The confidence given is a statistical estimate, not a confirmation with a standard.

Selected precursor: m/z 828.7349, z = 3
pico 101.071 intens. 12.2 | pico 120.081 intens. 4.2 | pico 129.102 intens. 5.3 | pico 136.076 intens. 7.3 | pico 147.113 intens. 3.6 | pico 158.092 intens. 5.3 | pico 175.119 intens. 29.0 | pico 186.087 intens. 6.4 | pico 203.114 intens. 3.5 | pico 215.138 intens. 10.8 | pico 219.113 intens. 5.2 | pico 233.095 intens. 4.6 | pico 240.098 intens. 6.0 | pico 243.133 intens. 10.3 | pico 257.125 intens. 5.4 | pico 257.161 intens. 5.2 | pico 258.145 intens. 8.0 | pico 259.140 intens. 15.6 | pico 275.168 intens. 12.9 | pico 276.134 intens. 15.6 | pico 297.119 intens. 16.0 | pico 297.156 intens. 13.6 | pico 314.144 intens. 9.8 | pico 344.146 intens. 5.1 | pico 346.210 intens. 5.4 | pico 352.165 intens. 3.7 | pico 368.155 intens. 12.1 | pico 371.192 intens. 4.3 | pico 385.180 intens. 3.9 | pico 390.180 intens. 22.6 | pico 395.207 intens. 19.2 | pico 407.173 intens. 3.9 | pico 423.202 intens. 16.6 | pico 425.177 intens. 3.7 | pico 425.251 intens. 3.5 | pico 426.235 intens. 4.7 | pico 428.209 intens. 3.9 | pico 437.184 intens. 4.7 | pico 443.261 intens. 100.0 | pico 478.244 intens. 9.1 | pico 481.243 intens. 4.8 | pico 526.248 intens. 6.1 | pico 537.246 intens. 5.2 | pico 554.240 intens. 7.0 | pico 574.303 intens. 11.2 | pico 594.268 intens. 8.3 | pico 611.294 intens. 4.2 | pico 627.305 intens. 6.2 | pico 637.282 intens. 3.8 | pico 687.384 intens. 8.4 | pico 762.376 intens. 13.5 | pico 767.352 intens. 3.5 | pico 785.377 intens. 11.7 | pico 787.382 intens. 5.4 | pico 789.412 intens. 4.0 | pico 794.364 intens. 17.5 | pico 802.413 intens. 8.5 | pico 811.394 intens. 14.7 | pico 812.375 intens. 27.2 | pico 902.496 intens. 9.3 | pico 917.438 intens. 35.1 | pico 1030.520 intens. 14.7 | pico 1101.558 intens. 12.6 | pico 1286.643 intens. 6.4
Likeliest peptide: KGATGATTTIYAVEADGDPNAGFEK
Confidence: possible, 60%
Interpreted peaks:
| m/z | ion |
|---|---|
| 120.08 | b3-H2O++ |
| 129.10 | y1-H2O |
| 136.08 | immonium Y |
| 147.11 | y1 |
| 203.11 | y3-H2O++ |
| 257.16 | b3 |
| 258.15 | y2-H2O |
| 395.21 | b9++ |
| 762.38 | y7 |
| 789.41 | b9 |
| 902.50 | b10 |

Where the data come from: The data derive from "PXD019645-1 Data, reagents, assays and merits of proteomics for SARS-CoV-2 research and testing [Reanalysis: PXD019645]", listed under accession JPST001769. The digesting enzyme was trypsin. Instrument | Orbitrap Fusion Lumos.